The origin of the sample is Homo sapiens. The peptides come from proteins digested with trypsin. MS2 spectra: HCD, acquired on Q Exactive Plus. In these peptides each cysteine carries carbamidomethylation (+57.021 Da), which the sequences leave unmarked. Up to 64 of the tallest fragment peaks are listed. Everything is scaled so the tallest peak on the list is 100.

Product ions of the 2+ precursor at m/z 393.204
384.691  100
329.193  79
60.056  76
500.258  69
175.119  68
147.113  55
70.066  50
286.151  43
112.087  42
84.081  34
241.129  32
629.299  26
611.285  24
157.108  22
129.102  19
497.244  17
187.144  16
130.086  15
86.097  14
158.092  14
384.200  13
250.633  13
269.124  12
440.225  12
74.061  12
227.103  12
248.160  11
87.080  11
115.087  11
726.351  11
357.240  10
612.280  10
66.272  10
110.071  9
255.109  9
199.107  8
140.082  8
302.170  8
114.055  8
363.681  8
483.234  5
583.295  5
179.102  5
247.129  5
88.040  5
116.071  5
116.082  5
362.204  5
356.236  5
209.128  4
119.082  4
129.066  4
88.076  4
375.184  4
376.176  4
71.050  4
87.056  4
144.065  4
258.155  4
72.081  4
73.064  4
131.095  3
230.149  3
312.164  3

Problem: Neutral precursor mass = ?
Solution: From (m/z − 1.00728) × 2 we get 784.393 Da.

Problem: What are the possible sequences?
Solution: REPGGNR, probability 99%

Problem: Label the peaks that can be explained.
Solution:
  70.066 immonium P
  87.056 immonium N
  112.087 immonium R-NH3
  157.108 y1-H2O
  158.092 y1-NH3
  175.119 y1
  199.107 internal-EP-CO
  227.103 internal-EP
  250.633 y5^2+
  258.155 a2
  269.124 b2-NH3
  286.151 b2
  384.200 p-H2O^2+
  384.691 p-NH3^2+
  440.225 b4
  483.234 y5-NH3
  497.244 b5
  500.258 y5
  583.295 a6
  611.285 b6
  629.299 y6

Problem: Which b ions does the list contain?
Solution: b2, b4, b5 and b6.

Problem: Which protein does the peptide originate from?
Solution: Fatty acid synthase (FASN, P49327), residues 1462 to 1468.